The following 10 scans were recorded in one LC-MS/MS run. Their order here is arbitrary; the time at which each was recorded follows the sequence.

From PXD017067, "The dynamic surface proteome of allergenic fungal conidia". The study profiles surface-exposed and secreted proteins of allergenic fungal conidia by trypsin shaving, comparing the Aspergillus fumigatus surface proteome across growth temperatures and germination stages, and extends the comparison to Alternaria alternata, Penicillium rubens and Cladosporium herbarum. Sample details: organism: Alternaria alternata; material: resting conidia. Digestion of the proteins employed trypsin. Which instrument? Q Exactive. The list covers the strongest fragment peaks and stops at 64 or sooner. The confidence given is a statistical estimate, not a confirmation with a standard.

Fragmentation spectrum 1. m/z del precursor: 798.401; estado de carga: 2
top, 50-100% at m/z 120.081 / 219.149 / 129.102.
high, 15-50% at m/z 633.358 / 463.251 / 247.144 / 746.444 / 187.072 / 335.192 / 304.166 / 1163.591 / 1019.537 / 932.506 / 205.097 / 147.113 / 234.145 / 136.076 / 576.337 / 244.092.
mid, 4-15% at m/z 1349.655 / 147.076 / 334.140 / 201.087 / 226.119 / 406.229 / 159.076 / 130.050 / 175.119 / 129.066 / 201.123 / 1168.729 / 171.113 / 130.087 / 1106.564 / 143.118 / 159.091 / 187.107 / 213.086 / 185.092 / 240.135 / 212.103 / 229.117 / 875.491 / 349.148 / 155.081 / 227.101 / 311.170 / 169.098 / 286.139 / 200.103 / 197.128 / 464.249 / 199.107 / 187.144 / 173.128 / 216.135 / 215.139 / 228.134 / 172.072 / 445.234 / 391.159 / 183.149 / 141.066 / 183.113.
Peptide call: VFGEGSSGELGLGATSK [99%]
Fragment ions: 120.081 (immonium F), 129.066 (int GA), 129.102 (y1-18), 130.087 (y1-17), 143.118 (int LG-28), 147.113 (y1), 159.076 (int GE-28), 171.113 (int LG), 187.072 (int GE), 205.097 (int FG), 216.135 (y2-18), 219.149 (a2), 228.134 (int GLG), 234.145 (y2), 244.092 (int GEG), 247.144 (b2), 304.166 (b3), 334.140 (int FGE), 335.192 (y3), 391.159 (int FGEG), 406.229 (y4), 463.251 (y5), 576.337 (y6), 633.358 (y7), 746.444 (y8), 875.491 (y9), 932.506 (y10), 1019.537 (y11), 1106.564 (y12), 1163.591 (y13), 1349.655 (y15)
RT (min): 32.8

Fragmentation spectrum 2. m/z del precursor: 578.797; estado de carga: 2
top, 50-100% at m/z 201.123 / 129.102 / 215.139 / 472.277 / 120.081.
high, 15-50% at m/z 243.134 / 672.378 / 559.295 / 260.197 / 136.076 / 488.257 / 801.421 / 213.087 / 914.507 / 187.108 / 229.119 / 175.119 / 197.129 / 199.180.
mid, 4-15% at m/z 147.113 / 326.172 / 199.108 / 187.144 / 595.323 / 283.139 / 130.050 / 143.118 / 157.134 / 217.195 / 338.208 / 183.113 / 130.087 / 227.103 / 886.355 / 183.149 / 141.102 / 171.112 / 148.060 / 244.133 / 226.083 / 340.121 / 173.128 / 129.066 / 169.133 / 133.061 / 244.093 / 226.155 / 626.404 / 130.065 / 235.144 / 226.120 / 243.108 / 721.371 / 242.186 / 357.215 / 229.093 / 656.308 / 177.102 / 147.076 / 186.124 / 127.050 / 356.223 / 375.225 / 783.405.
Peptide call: DLENNVPDLK [99%]
Fragment ions: 129.102 (y1-18), 130.087 (y1-17), 147.113 (y1), 201.123 (a2), 229.119 (b2), 242.186 (y2-18), 260.197 (y2), 326.172 (int PDL), 357.215 (y3-18), 375.225 (y3), 472.277 (y4)
RT (min): 31.0

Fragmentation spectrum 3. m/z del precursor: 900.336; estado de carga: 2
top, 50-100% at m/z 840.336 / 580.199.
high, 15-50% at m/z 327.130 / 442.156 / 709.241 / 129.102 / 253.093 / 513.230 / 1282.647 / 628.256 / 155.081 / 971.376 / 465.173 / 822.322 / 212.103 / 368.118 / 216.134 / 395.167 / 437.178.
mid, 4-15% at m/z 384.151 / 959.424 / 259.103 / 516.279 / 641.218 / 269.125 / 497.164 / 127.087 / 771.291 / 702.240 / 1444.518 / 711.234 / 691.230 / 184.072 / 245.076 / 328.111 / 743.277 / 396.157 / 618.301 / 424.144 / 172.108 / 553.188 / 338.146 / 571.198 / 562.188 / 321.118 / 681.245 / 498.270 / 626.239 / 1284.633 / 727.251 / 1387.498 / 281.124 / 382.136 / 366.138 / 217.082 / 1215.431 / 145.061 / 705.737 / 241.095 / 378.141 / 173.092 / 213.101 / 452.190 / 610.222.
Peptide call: GSGGPGGDDEMPDDHDEL [99%]
Fragment ions: 145.061 (b2), 184.072 (b3-18), 212.103 (int GGP), 241.095 (b4-18), 259.103 (b4), 269.125 (int GGPG), 327.130 (int PGGD), 338.146 (b5-18), 368.118 (int DDH), 382.136 (int HDE), 395.167 (b6-18), 442.156 (int PGGDD), 452.190 (b7-18), 465.173 (int PDDH), 497.164 (int DHDE), 513.230 (y4), 571.198 (int PGGDDE), 580.199 (int PDDHD), 628.256 (y5), 709.241 (int PDDHDE), 743.277 (y6), 771.291 (y14^2), 822.322 (y7-18), 840.336 (y7), 971.376 (y8), 1387.498 (y12), 1444.518 (y13)
RT (min): 26.8

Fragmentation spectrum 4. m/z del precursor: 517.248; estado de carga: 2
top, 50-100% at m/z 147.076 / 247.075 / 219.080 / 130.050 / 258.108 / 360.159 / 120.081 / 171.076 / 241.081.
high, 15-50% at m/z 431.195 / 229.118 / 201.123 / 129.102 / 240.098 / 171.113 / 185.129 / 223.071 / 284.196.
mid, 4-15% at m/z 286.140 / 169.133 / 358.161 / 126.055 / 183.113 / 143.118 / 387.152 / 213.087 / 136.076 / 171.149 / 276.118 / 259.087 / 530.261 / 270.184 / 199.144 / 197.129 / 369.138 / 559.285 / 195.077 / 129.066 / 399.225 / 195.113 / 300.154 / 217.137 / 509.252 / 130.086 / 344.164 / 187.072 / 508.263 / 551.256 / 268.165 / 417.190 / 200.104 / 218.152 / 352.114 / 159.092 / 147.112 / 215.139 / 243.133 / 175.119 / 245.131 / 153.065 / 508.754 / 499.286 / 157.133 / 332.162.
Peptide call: DMIAVVEEQ [99%]
Fragment ions: 129.066 (y1-18), 130.050 (y1-17), 143.118 (int AV-28), 147.076 (y1), 157.133 (int IA-28), 171.113 (int AV), 171.149 (int VV-28), 185.129 (int IA), 199.144 (int VV), 201.123 (int VE-28), 217.137 (int MI-28), 219.080 (a2), 229.118 (int VE), 245.131 (int MI), 247.075 (b2), 258.108 (y2-18), 276.118 (y2), 284.196 (int IAV), 332.162 (a3), 358.161 (int VEE), 360.159 (b3), 387.152 (y3-18), 399.225 (int AVVE), 431.195 (b4), 530.261 (b5)
RT (min): 42.6

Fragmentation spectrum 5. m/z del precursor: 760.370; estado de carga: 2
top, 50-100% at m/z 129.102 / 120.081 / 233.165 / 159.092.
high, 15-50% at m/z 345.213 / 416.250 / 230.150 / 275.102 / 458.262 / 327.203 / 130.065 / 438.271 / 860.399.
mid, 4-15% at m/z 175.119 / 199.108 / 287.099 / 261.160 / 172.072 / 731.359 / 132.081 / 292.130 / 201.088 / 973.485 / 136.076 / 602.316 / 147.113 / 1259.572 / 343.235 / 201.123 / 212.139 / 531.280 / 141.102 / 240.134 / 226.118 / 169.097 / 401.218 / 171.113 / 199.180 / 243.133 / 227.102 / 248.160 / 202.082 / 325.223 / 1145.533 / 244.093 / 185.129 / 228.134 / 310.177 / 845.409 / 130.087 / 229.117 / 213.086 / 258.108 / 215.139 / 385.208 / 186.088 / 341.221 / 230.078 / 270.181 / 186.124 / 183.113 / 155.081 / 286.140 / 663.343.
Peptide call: FINGDIEEADAPTK [99%]
Fragment ions: 120.081 (immonium F), 129.102 (y1-18), 130.087 (y1-17), 141.102 (int AP-28), 147.113 (y1), 169.097 (int AP), 171.113 (int PT-28), 172.072 (int NG), 199.108 (int PT), 201.088 (int EA), 201.123 (int DI-28), 215.139 (int IE-28), 228.134 (int IN), 229.117 (int DI), 230.150 (y2-18), 233.165 (a2), 243.133 (int IE), 248.160 (y2), 258.108 (int ADA), 261.160 (b2), 286.140 (int GDI), 287.099 (int NGD), 327.203 (y3-18), 345.213 (y3), 416.250 (y4), 531.280 (y5), 602.316 (y6), 731.359 (y7), 860.399 (y8), 973.485 (y9), 1145.533 (y11), 1259.572 (y12)
RT (min): 27.8

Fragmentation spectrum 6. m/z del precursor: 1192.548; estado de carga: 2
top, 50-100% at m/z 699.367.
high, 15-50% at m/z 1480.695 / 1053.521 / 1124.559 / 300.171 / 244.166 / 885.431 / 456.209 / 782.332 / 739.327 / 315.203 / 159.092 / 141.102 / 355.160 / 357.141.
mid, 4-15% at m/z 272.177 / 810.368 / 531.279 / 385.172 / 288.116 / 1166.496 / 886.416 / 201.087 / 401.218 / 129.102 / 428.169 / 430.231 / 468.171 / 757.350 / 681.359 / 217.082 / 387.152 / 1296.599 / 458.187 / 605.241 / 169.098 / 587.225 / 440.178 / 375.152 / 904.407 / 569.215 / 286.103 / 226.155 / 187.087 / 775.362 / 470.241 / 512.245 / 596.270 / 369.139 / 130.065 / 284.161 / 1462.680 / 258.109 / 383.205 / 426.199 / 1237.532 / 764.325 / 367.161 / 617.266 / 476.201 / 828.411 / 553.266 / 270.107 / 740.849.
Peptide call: LWTSSEAEPSGDAPAGEPATDAPK [99%]
Fragment ions: 129.102 (y1-18), 141.102 (int AP-28), 159.092 (immonium W), 169.098 (int AP), 201.087 (int EA), 217.082 (int SE), 226.155 (y2-18), 244.166 (y2), 258.109 (int AGE), 272.177 (a2), 300.171 (b2), 315.203 (y3), 355.160 (int DAPA), 357.141 (int PSGD), 375.152 (int SSEA), 383.205 (b3-18), 385.172 (int AEPS), 401.218 (b3), 430.231 (y4), 456.209 (int PATDA), 470.241 (b4-18), 531.279 (y5), 553.266 (int PATDAP), 681.359 (y7-18), 699.367 (y7), 740.849 (y16^2), 757.350 (b7-18), 775.362 (b7), 828.411 (y8), 885.431 (y9), 904.407 (b8), 1053.521 (y11), 1124.559 (y12), 1296.599 (y14), 1462.680 (y16-18), 1480.695 (y16)
RT (min): 30.9

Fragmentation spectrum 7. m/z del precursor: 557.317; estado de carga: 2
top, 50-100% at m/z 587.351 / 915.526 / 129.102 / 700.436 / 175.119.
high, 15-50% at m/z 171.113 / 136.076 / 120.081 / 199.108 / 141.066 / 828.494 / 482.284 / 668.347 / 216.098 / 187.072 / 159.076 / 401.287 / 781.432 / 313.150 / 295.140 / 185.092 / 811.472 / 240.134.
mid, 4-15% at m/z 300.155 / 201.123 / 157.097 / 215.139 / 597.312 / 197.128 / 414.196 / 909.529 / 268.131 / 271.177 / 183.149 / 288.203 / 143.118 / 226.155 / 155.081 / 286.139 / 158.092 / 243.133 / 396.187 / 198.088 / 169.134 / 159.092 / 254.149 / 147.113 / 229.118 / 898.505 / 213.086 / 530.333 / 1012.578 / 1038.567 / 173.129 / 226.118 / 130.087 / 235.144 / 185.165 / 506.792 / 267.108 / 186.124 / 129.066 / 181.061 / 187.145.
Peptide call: TPSQIGEILR [99%]
Fragment ions: 157.097 (int PS-28), 158.092 (y1-17), 159.076 (int GE-28), 171.113 (a2), 175.119 (y1), 185.092 (int PS), 187.072 (int GE), 198.088 (int SQ-18), 199.108 (b2), 215.139 (int EI-28), 216.098 (int SQ), 243.133 (int EI), 268.131 (b3-18), 271.177 (y2-17), 286.139 (b3), 288.203 (y2), 295.140 (int PSQ-18), 300.155 (int IGE), 313.150 (int PSQ), 396.187 (b4-18), 401.287 (y3), 414.196 (b4), 506.792 (y9^2), 530.333 (y4), 587.351 (y5), 700.436 (y6), 811.472 (y7-17), 828.494 (y7), 898.505 (y8-17), 915.526 (y8), 1012.578 (y9)
RT (min): 31.4

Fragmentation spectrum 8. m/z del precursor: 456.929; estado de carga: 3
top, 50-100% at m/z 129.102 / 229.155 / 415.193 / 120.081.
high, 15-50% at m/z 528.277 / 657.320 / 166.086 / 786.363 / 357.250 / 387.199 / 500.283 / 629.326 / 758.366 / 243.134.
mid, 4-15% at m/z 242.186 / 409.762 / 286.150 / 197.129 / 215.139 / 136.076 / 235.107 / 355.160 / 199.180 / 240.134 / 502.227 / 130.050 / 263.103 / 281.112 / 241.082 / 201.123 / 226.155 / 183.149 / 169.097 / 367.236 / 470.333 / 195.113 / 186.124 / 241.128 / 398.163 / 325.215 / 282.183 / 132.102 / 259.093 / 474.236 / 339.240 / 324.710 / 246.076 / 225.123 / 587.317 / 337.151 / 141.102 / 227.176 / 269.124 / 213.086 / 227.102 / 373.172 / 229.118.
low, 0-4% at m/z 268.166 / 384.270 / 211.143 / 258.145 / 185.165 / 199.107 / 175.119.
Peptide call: REELEELIKPL [99%]
Fragment ions: 132.102 (y1), 199.180 (int LI-28), 211.143 (y2-18), 215.139 (int EL-28), 225.123 (int EL-18), 226.155 (int KP), 227.176 (int LI), 229.155 (y2), 241.082 (int EE-18), 242.186 (int IK), 243.134 (int EL), 259.093 (int EE), 269.124 (b2-17), 286.150 (b2), 339.240 (y3-18), 357.250 (y3), 387.199 (a3), 398.163 (b3-17), 415.193 (b3), 470.333 (y4), 500.283 (a4), 528.277 (b4), 629.326 (a5), 657.320 (b5), 758.366 (a6), 786.363 (b6)
RT (min): 38.1

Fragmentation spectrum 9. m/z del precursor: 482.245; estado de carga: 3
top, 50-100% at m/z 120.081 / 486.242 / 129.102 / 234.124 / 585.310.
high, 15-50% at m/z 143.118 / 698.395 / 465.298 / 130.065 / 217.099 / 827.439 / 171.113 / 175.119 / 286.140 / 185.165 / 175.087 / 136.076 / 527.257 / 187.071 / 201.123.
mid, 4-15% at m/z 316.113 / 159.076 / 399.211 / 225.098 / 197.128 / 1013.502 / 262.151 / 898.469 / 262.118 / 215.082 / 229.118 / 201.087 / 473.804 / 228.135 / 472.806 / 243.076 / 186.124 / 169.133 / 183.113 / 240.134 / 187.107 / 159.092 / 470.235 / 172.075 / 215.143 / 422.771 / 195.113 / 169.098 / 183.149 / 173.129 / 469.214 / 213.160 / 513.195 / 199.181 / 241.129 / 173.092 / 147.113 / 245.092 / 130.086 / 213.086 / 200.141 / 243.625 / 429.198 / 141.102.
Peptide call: NFGLDAELVSHSR [99%]
Fragment ions: 120.081 (immonium F), 143.118 (int GL-28), 159.076 (int DA-28), 169.098 (int VS-18), 171.113 (int GL), 173.092 (int AE-28), 175.119 (y1), 185.165 (int LV-28), 187.071 (int DA), 187.107 (int VS), 201.087 (int AE), 201.123 (int LD-28), 213.160 (int LV), 225.098 (int SH), 229.118 (int LD), 234.124 (a2), 243.625 (y4^2), 245.092 (b2-17), 262.118 (b2), 262.151 (y2), 286.140 (int GLD), 316.113 (int DAE), 399.211 (y3), 429.198 (int LDAE), 469.214 (y4-17), 486.242 (y4), 585.310 (y5), 698.395 (y6), 827.439 (y7), 898.469 (y8), 1013.502 (y9)
RT (min): 32.0

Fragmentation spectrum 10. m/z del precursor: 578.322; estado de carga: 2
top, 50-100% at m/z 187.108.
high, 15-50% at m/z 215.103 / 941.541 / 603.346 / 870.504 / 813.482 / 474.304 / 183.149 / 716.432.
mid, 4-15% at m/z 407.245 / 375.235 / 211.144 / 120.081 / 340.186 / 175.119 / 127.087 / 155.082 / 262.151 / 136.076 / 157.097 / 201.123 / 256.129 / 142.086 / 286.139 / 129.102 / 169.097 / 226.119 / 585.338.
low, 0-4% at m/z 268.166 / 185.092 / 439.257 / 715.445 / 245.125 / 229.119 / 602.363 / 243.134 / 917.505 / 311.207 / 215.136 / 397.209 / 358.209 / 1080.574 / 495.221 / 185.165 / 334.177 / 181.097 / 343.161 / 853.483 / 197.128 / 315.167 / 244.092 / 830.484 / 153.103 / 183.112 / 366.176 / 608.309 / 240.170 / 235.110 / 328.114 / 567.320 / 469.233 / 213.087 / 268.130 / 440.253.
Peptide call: DVAGPLEVLSR [99%]
Fragment ions: 127.087 (int GP-28), 155.082 (int GP), 175.119 (y1), 183.112 (int LS-18), 183.149 (int PL-28), 187.108 (a2), 201.123 (int LS), 211.144 (int PL), 215.103 (b2), 226.119 (int AGP), 229.119 (int EV), 243.134 (int LE), 245.125 (y2-17), 262.151 (y2), 268.130 (b3-18), 268.166 (int GPL), 286.139 (b3), 315.167 (a4), 340.186 (int PLE), 343.161 (b4), 358.209 (y3-17), 375.235 (y3), 397.209 (int GPLE), 407.245 (y7^2), 439.257 (int PLEV), 474.304 (y4), 585.338 (y5-18), 603.346 (y5), 716.432 (y6), 813.482 (y7), 853.483 (y8-17), 870.504 (y8), 941.541 (y9)
RT (min): 41.9